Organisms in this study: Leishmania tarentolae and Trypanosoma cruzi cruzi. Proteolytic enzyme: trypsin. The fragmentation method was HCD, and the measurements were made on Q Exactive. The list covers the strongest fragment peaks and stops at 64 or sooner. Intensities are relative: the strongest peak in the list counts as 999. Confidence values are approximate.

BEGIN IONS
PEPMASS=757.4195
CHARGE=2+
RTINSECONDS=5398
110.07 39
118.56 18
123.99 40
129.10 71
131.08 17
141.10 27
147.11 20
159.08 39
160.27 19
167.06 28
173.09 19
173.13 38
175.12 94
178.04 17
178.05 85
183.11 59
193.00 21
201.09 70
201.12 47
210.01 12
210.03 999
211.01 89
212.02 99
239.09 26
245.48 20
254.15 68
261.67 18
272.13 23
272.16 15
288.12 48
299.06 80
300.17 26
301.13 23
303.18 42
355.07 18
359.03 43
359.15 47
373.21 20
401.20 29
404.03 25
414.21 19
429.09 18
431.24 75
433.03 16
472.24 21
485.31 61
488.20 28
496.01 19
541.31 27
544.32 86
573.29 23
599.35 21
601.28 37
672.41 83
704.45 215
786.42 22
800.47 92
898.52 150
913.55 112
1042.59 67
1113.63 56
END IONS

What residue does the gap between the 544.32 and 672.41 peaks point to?
The distance between the peaks is 128.09, which fits the residue mass of lysine (K), 128.09.

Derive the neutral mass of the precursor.
M = (m/z − 1.00728) × 2 = 1512.824 Da.

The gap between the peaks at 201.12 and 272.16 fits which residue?
A gap of 71.04 fits alanine (A), residue mass 71.04.

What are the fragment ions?
173.13,a2
175.12,y1
183.11,b2-H2O
201.12,b2
254.15,b3-H2O
272.13,int AEA
272.16,b3
288.12,int SAE
303.18,y2
359.15,int SAEA
373.21,a4
401.20,b4
431.24,y3
472.24,b5
544.32,y4
573.29,a6
601.28,b6
672.41,y5
800.47,y6
913.55,y7
1042.59,y8
1113.63,y9

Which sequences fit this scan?
ISAEAELQKLQQR - 99%

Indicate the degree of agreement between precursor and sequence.
Calc. m/z 757.4203, error -1.0 ppm.

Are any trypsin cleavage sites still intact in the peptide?
n = 1; after K9.

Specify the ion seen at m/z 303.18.
m/z: 303.18 | Ion: y2 | Description: the last 2 residues (QR), charge 1+

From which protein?
Major vault protein (LtaPh_0500700, A0A640KE01, Leishmania tarentolae), residues 732 to 744.